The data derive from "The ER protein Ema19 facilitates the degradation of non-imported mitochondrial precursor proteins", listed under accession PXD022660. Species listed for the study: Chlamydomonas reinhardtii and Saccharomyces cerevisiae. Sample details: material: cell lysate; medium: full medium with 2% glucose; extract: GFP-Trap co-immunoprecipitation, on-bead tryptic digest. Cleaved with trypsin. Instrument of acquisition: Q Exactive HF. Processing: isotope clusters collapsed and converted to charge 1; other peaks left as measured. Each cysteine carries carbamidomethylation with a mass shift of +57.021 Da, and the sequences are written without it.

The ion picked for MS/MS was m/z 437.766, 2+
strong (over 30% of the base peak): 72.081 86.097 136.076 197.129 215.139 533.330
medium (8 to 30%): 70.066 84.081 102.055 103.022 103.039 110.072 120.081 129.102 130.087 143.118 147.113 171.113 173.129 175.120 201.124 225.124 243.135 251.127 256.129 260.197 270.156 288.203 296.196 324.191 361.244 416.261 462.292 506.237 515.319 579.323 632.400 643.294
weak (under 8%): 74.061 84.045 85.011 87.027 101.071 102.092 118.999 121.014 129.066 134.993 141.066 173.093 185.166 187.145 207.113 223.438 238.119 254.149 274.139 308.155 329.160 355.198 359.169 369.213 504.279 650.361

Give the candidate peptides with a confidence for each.
1) ELVATTLK [firm, 99%]

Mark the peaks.
y1 (147.113), y2 (260.197), y3 (361.244), y4 (462.292), y5 (533.330), y6 (632.400), b2 (243.135), y1-H2O (129.102), y1-NH3 (130.087), y5-H2O (515.319), b2-H2O (225.124), b3-H2O (324.191), a1 (102.055), a2 (215.139), int VA-CO (143.118), int VA (171.113), int AT (173.093), int ATT-H2O (256.129), int ATT (274.139), imm(V) (72.081), imm(T) (74.061), imm(E-H2O) (84.045), imm(K-NH3) (84.081), imm(L/I) (86.097)

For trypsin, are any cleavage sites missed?
Missed sites: 0.

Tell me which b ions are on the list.
b2.